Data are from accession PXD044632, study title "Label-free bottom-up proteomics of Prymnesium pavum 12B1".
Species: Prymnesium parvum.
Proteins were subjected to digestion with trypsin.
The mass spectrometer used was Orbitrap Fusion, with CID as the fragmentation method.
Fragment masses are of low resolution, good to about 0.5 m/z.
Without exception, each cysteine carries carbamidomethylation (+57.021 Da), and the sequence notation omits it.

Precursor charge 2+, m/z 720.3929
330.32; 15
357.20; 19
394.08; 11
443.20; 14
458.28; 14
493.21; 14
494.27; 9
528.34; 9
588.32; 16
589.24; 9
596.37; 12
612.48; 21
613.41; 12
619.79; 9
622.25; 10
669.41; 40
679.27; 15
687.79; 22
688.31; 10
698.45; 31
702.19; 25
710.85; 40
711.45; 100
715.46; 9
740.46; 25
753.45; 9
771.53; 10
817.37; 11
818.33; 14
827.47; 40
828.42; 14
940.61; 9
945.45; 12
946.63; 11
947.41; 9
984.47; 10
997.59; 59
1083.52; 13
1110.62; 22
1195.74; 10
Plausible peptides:
1. NSQIGLSAGPGTPIK, probability 99%
Chemical formula: C62H106N18O21
Monoisotopic mass: 1438.7780 Da
Precursor mass error: -4.7 ppm
Protein's organism: Prymnesium parvum
Residues the ladder does not order: N1-S2, P10-G11, P13-K15
Fragment ions:
357.20,y3
458.28,y4
612.48,y6
669.41,y7
740.46,y8
827.47,y9
940.61,y10
997.59,y11
1110.62,y12
619.79,y13++
443.20,b4
771.53,b8
1083.52,b12
596.37,b6-NH3
753.45,b8-H2O
711.45,precursor-H2O++